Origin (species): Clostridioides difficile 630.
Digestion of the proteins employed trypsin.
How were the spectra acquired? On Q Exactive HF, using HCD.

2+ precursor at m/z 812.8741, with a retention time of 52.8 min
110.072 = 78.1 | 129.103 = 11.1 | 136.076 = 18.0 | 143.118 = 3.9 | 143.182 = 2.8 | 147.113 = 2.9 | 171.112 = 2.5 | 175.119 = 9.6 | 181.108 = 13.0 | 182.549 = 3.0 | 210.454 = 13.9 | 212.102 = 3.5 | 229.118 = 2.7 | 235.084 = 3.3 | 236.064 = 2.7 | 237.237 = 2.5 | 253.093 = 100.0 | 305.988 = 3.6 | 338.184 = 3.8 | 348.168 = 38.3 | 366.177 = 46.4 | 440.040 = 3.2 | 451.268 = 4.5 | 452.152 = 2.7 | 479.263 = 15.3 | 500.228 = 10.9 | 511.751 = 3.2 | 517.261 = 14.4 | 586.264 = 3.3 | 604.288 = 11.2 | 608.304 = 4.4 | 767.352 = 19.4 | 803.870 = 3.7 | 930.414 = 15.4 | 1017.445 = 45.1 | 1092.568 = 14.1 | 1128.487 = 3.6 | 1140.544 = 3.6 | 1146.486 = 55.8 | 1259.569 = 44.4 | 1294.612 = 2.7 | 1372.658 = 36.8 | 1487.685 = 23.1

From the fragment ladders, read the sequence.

Neutral precursor mass: 1623.734 Da, from m/z 812.8741 at charge 2+.

The y ions, taken from the C-terminus, build up from water plus a proton (19.018):
y1 175.119: +156.101 = R
y? 517.261: +342.142 = residues left unassigned
y? 604.288: +87.027 = S
y? 767.352: +163.064 = Y
y? 930.414: +163.062 = Y
y? 1017.445: +87.031 = S
y? 1146.486: +129.041 = E
y? 1259.569: +113.083 = L/I
y? 1372.658: +113.089 = L/I
y? 1487.685: +115.027 = D
Difference between MH+ and the last y ion: 137.06 = H

b series, reading in from the N-terminus, initial value a proton (1.007):
b2 253.093: +252.086 = perhaps D + H (order unknown)
b3 366.177: +113.084 = L/I
b4 479.263: +113.086 = L/I
b5 608.304: +129.041 = E

Together the steps give HDLLESYYS[342.142 Da]R, with each open stretch written as its mass. L stands for leucine or isoleucine, which have the same mass.

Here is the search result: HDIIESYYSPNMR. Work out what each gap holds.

- PNM: calculated 342.136, observed 342.142
The whole peptide comes to 1623.735 Da, against 1623.734 measured.

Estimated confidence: 99%
Ion assignments:
110.072  H immonium
136.076  Y immonium
175.119  y1
212.102  internal PN
229.118  internal DI
235.084  b2-18
253.093  b2
338.184  a3
348.168  b6(2+)
366.177  b3
451.268  a4
479.263  b4
500.228  y4-17
517.261  y4
604.288  y5
608.304  b5
767.352  y6
803.870  parent-18(2+)
930.414  y7
1017.445  y8
1128.487  y9-18
1146.486  y9
1259.569  y10
1372.658  y11
1487.685  y12